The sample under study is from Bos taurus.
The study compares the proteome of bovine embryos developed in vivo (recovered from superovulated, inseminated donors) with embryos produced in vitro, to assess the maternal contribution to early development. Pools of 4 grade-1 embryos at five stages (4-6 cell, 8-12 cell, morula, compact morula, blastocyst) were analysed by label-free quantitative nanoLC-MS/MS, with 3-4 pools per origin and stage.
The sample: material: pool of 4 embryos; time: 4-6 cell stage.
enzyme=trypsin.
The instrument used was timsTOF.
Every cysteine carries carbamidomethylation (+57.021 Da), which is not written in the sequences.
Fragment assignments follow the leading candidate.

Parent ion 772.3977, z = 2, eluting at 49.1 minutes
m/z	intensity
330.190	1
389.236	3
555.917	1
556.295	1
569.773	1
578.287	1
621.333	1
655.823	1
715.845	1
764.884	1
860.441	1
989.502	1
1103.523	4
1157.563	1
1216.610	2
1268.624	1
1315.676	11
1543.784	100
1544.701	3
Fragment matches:
ion	m/z
y3	389.236
y7	860.441
y9	1103.523
y10	1216.610
y11	1315.676
y12++	715.845
b5	556.295
b10++	578.287
b11	1268.624
b10-NH3++	569.773
precursor	1543.784
Sequence: LDVLDQERADLEK
Conf.: very high, 99%
Monoisotopic mass: 1542.7890 Da
Error: -5.2 ppm
Backbone bonds with an ion: 8 of 12
Organism: Bos taurus